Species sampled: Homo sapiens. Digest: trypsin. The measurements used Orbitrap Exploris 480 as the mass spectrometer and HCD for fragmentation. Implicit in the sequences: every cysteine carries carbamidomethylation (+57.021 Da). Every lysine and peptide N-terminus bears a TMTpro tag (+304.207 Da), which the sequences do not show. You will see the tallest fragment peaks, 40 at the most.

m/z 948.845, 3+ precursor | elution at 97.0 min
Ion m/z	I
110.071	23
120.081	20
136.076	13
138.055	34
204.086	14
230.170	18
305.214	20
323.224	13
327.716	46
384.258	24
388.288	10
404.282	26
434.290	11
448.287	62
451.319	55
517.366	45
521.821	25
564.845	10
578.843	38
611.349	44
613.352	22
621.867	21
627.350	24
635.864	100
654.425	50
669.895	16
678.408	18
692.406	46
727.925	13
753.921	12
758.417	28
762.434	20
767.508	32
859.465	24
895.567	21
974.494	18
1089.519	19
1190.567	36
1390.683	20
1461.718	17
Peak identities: [(451.319, "y1"), (611.349, "y2"), (758.417, "y3"), (859.465, "y4"), (974.494, "y5"), (1089.519, "y6"), (1190.567, "y7"), (1390.683, "y9"), (1461.718, "y10"), (404.282, "b1"), (517.366, "b2"), (654.425, "b3"), (327.716, "b3 2+"), (767.508, "b4"), (384.258, "b4 2+"), (895.567, "b5"), (448.287, "b5 2+"), (521.821, "b6 2+"), (578.843, "b7 2+"), (635.864, "b8 2+"), (692.406, "b9 2+"), (727.925, "b10 2+"), (434.290, "y1-NH3"), (627.350, "b8-NH3 2+"), (762.434, "b11-H2O 2+"), (110.071, "Imm-H"), (120.081, "Imm-F"), (305.214, "cleaved tag")]
Likeliest peptide: VIHLQFNNIASITDDTFCK, probability 0.99
Modified residues: only the fixed ones; Theoretical neutral mass: 2843.5137 Da; Matched intensity: 82%; Bond coverage: 17 of 18; From protein: Mimecan (OGN, P20774); Residues: 238-256